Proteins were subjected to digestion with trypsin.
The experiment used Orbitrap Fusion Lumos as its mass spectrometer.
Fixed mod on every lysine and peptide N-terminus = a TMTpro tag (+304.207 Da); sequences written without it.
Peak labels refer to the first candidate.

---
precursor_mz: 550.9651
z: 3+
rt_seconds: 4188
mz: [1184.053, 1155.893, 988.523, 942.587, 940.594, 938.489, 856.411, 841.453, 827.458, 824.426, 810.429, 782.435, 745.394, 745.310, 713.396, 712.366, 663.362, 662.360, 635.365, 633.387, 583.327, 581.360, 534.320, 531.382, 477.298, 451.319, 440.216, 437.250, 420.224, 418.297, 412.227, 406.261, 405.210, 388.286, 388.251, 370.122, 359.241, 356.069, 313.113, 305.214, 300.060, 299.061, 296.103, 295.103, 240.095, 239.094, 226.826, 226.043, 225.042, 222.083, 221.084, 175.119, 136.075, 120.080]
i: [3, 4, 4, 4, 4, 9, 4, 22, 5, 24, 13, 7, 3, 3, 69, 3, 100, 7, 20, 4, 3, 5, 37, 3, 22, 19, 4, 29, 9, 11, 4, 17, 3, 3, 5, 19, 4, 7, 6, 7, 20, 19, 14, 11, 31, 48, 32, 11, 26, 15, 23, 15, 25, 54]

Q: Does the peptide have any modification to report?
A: No, none to report.

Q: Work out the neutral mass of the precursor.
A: 1649.873 Da, calculated as (m/z − 1.00728) × 3.

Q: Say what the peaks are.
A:
| m/z | ion |
|---|---|
| 175.119 | y1 |
| 437.250 | y3 |
| 713.396 | y5 |
| 841.453 | y6 |
| 988.523 | y7 |
| 406.261 | b1 |
| 477.298 | b2 |
| 534.320 | b3 |
| 663.362 | b4 |
| 810.429 | b5 |
| 938.489 | b6 |
| 420.224 | y3-NH3 |
| 824.426 | y6-NH3 |
| 635.365 | a4 |
| 782.435 | a5 |
| 405.210 | int QYI |
| 440.216 | int YIY |
| 120.080 | imm F |
| 136.075 | imm Y |
| 305.214 | whole tag |

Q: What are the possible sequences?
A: TAGEFQYIYVR 99%

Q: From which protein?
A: Putative signal peptide protein containing LysM motif (Bd2473, Q6MKC8), residues 311 to 321.

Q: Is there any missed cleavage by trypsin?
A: The peptide contains none.